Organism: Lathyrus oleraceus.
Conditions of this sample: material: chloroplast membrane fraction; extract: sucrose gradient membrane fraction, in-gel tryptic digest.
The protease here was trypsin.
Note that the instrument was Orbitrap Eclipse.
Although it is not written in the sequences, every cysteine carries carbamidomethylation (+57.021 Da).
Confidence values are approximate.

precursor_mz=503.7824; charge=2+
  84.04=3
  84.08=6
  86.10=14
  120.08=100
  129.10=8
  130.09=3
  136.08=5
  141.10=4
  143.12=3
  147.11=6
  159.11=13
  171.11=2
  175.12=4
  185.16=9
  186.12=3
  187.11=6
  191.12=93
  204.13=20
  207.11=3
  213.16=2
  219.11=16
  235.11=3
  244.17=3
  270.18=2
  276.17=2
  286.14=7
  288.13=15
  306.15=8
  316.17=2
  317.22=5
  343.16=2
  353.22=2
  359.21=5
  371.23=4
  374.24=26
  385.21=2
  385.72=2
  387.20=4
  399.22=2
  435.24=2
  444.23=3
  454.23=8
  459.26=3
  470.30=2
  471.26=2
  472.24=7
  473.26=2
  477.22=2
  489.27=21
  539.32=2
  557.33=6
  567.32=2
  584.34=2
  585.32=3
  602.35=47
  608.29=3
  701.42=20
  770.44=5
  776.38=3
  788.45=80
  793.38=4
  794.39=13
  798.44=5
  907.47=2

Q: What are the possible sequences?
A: AFSVLDGIGK, probability 99%

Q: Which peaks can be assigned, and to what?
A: 120.08 [imm(F)] | 191.12 [a2+] | 788.45 [y8+] | 602.35 [y6+] | 374.24 [y4+] | 489.27 [y5+] | 701.42 [y7+] | 204.13 [y2+] | 219.11 [b2+] | 288.13 [b3-H2O+] | 86.10 [imm(L/I)] | 185.16 [VL-CO internal] | 306.15 [b3+] | 129.10 [y1-H2O+] | 472.24 [y5-NH3+] | 286.14 [LDG internal] | 147.11 [y1+] | 84.08 [imm(K-NH3)] | 187.11 [y2-NH3+] | 770.44 [y8-H2O+] | 317.22 [y3+] | 387.20 [b4-H2O+] | 143.12 [GI-CO internal] | 186.12 [y2-H2O+] | 235.11 [FS internal] | 459.26 [y9-H2O++] | 207.11 [FS-CO internal] | 130.09 [y1-NH3+] | 585.32 [y6-NH3+] | 584.34 [y6-H2O+] | 385.21 [VLDG internal] | 213.16 [VL internal] | 385.72 [y8-H2O++] | 343.16 [DGIG internal] | 471.26 [y5-H2O+] | 171.11 [GI internal] | 399.22 [LDGI internal]

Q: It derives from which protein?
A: Protein ACTIVITY OF BC1 COMPLEX KINASE 8 (KIW84_071400, A0A9D4VIQ1, Pisum sativum), residues 586 to 595; the same sequence is also encoded elsewhere (other genes: 1).

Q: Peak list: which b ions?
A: b2 and b3.

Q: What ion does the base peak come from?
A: The peak at m/z 120.08 belongs to imm(F), i.e. the immonium ion of phenylalanine.

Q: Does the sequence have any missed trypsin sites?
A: The peptide contains none.